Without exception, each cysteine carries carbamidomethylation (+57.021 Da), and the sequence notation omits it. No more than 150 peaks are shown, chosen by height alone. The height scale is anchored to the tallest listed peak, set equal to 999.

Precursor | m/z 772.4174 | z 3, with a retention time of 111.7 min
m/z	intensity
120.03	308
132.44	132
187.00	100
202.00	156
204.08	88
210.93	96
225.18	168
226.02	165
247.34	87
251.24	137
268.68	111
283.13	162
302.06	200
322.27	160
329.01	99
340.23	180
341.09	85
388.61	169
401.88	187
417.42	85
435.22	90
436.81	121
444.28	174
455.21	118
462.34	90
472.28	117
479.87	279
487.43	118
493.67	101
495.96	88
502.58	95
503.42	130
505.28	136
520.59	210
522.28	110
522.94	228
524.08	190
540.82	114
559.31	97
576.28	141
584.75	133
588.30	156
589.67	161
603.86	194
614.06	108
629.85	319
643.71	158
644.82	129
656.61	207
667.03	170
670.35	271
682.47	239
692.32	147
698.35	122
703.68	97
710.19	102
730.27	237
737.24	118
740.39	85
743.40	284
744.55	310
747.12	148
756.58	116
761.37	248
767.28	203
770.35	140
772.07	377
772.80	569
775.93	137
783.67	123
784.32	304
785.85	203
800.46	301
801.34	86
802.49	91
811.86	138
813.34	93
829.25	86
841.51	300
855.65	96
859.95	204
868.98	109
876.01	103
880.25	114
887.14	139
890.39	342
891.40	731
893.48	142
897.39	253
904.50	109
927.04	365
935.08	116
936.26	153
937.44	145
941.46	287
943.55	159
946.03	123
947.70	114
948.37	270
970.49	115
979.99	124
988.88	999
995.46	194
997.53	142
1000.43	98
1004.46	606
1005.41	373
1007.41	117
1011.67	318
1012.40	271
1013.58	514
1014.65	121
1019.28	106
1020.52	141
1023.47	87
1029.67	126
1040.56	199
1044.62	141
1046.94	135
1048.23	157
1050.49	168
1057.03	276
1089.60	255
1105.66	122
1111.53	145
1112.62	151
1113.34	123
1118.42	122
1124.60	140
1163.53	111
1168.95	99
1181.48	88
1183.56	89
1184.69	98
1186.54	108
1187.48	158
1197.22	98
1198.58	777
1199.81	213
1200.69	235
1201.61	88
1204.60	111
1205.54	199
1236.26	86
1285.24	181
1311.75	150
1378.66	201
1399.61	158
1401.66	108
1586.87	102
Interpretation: DPLVTMKPGTGTLIINIMSEGK [90%]
Calculated monoisotopic mass: 2314.2276 Da
Intensity explained: 13%
Protein: Neuronal cell adhesion molecule (NRCAM, Q92823)
Location: 92-113
Neutral mass: 2314.230 Da
Residues whose order the peaks leave open: D1-L3, T5-T10, G11-T12, I15-E20, G21-K22
Matched peaks: 204.08 y2 | 891.40 y8 | 1004.46 y9 | 946.03 y18^2+ | 995.46 y19^2+ | 1040.56 b10 | 1198.58 b12 | 1311.75 b13 | 656.61 b13^2+ | 1005.41 y9 isotope

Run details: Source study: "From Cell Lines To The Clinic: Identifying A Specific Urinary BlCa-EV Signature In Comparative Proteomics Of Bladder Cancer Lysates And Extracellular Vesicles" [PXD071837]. This one is from Homo sapiens. Proteins were digested with trypsin. The mass spectrometer used was Orbitrap Eclipse, with HCD as the fragmentation method. Expect fragment mass errors of up to 0.5 m/z.